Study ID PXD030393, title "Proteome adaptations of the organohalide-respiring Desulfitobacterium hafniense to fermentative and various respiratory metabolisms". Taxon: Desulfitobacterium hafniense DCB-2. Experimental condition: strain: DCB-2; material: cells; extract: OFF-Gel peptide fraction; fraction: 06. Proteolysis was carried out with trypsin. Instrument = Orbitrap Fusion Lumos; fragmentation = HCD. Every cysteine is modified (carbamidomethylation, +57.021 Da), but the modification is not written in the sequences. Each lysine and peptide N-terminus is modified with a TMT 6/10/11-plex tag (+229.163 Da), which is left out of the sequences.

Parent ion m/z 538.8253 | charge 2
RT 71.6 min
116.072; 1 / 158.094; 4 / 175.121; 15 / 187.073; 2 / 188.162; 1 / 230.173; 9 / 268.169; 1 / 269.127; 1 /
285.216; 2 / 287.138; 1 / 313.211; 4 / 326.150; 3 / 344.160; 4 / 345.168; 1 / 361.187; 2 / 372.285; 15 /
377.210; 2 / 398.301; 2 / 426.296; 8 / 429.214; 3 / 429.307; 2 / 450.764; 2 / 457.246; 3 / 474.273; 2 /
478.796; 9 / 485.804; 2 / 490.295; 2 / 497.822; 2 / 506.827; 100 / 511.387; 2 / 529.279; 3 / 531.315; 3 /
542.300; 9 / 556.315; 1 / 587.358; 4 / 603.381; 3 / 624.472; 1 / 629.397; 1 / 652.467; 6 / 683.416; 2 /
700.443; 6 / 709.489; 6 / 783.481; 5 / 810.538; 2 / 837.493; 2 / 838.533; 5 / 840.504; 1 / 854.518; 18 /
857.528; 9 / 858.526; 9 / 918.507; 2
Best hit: M(ox)IIIGER (confidence 99%)
Mods: oxidation on M1; Molecular formula: C44[13C]4H86N11[15N]O13S; Calculated monoisotopic mass: 1075.6263 Da; Precursor mass error: +9.1 ppm; Share of listed intensity explained: 60%; Bond coverage: 5 of 6; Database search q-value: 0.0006; Taxon: Desulfitobacterium hafniense; Precursor neutral mass: 1075.636 Da; Residues the ladder does not order: G5-E6
Fragment matches: prec-CH4SO(2+) 506.827, y1 175.121, intact tag 230.173, b2-CH4SO 426.296, b5-CH4SO 709.489, b4-CH4SO 652.467, y6 700.443, b6-CH4SO 838.533, y3-NH3 344.160, y1-NH3 158.094, y5 587.358, y4-NH3 457.246, b3 603.381, b2 490.295, y4 474.273, b1 377.210, y3 361.187, y6-NH3 683.416, y2-NH3 287.138